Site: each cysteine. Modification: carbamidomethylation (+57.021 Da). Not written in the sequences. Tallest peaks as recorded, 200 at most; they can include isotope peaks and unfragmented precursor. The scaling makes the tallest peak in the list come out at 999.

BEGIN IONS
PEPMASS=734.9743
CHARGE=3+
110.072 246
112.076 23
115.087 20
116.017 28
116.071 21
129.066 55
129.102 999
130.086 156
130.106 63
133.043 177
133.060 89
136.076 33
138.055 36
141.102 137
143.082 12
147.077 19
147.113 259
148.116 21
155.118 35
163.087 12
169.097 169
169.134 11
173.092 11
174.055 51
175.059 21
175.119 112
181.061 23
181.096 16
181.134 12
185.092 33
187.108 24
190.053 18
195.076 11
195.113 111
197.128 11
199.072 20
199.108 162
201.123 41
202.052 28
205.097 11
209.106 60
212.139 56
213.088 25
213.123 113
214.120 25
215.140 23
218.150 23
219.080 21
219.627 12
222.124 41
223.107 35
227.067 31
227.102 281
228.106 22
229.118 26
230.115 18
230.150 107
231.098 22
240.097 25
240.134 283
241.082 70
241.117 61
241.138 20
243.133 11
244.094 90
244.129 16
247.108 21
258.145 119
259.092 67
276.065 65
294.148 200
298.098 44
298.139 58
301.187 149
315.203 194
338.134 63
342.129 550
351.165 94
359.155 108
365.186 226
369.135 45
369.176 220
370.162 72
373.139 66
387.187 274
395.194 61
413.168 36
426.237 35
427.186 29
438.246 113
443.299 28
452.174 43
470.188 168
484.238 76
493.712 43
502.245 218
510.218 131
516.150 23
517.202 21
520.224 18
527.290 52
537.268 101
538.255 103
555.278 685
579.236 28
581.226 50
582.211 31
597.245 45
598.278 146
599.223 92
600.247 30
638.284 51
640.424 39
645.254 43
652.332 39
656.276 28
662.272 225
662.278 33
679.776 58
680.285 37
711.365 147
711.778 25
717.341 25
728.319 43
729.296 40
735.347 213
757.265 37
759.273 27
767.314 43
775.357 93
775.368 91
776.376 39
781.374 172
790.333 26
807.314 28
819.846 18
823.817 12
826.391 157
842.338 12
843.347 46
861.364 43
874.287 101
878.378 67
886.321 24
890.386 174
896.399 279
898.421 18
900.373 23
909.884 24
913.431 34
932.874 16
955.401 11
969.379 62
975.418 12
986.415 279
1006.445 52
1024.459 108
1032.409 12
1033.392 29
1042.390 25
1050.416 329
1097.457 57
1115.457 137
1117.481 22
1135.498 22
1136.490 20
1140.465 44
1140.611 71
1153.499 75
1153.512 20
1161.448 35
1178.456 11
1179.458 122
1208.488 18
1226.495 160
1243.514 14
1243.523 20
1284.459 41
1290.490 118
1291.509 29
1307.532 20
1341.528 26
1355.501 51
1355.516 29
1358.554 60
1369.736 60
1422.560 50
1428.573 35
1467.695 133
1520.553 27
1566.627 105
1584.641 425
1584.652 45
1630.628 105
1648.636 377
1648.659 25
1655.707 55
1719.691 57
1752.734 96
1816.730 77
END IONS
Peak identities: 147.11 is y1 +K, 294.15 is y2 +M[+15.9949], 365.19 is y3 +A, 502.25 is y4 +H, 662.27 is y5 +C, 775.36 is y6 +L, 890.39 is y7 +D, 1050.42 is y8 +C, 1179.46 is y9 +E, 711.78 is y11++ +DQ, 1648.64 is y13 +PE, 1719.69 is y14 +A, 1816.73 is y15 +P, 258.15 is b2 +KE, 387.19 is b3 +E, 484.24 is b4 +P, 555.28 is b5 +A, 652.33 is b6 +P, 781.37 is b7 +E, 896.40 is b8 +D, 1024.46 is b9 +Q, 1153.50 is b10 +E, 129.10 is y1-H2O, 130.09 is y1-NH3, 301.19 is y3-CH4SO, 438.25 is y4-CH4SO, 598.28 is y5-CH4SO, 645.25 is y5-NH3, 711.37 is y6-CH4SO, 826.39 is y7-CH4SO, 986.42 is y8-CH4SO, 1032.41 is y8-H2O, 1033.39 is y8-NH3, 517.20 is y8-NH3++, 1115.46 is y9-CH4SO, 1161.45 is y9-H2O, 581.23 is y9-H2O++, 1243.52 is y10-CH4SO, 1290.49 is y10-NH3, 1358.55 is y11-CH4SO, 679.78 is y11-CH4SO++, 1584.64 is y13-CH4SO, 1630.63 is y13-H2O, 1752.73 is y15-CH4SO, 240.13 is b2-H2O, 241.12 is b2-NH3, 369.18 is b3-H2O, 370.16 is b3-NH3, 185.09 is b3-H2O++, 537.27 is b5-H2O, 538.26 is b5-NH3, 1006.45 is b9-H2O, 1135.50 is b10-H2O, 842.34 is b14-H2O++, 230.15 is a2, 729.30 is precursor-NH3+++, 141.10 is int PA-CO, 169.10 is int PA, 199.11 is int EP-CO, 201.12 is int DL-CO, 219.08 is int AM[+15.9949], 227.10 is int EP, 229.12 is int DL, 231.10 is int EE-CO, 241.08 is int EE-H2O, 244.09 is int DQ, 259.09 is int EE, 276.07 is int CD, 298.10 is int CH, 298.14 is int EPA, 342.13 is int PED, 369.14 is int CHA, 395.19 is int EPAP, 413.17 is int APED, 427.19 is int EEPA, 470.19 is int PEDQ, 510.22 is int PAPED, 110.07 is immonium H, 133.04 is immonium C(cam), 130.11 is y1-H2O isotope, 148.12 is y1 isotope, 228.11 is int EP isotope, 241.14 is b2-H2O isotope
Possible peptides:
#1 KEEPAPEDQECDLCHAM[+15.9949]K (confidence 0.99)
Theoretical neutral mass: 2201.9028 Da
Backbone bonds with an ion: 16 of 17
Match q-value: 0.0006
Neutral mass: 2201.901 Da
Order not shown by the fragments: K1-E2

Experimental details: The study's record names Spodoptera frugiperda and Trichoplusia ni. Recorded for this sample: strain: Sf21; material: cells; extract: tryptic peptides, high pH reversed-phase prefractionated; method: MaxQuant Andromeda peak list, HCD FTMS. Digestion was done with trypsin. Multiply charged fragments may be listed at their singly charged m/z, since the data were charge-deconvoluted.